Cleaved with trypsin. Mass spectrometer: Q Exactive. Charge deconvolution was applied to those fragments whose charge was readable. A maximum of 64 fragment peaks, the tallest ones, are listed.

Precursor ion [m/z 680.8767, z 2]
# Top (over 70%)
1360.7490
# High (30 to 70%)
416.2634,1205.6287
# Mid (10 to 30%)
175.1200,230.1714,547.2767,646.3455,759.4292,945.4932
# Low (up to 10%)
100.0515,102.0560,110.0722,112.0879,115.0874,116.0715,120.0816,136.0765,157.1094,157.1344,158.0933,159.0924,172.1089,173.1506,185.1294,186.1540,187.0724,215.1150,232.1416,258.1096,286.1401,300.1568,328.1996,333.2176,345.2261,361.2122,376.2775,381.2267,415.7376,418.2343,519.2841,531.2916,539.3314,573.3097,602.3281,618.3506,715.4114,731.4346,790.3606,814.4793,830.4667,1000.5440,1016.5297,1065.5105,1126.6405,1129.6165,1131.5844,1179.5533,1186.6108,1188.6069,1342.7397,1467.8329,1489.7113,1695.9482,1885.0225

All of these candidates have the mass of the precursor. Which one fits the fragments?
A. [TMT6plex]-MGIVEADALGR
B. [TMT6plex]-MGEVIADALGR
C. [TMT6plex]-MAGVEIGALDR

[TMT6plex]-MGEVIADALGR, candidate B.

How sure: very strong, 99%
Peak labels: 102.0560: imm. E; 112.0879: imm. R-NH3; 157.1094: y1-H2O; 157.1344: int. IA-CO; 158.0933: y1-NH3; 175.1200: y1; 185.1294: int. IA; 187.0724: int. GE; 215.1150: y2-NH3; 230.1714: intact tag; 232.1416: y2; 258.1096: int. ADA; 286.1401: int. GEV; 300.1568: int. IAD; 328.1996: y3-NH3; 333.2176: a1; 345.2261: y3; 361.2122: b1; 416.2634: y4; 418.2343: b2; 519.2841: a3; 531.2916: y5; 547.2767: b3; 602.3281: y6; 618.3506: a4; 646.3455: b4; 715.4114: y7; 731.4346: a5; 759.4292: b5; 814.4793: y8; 830.4667: b6; 945.4932: b7; 1000.5440: y10; 1016.5297: b8; 1129.6165: b9; 1360.7490: precursor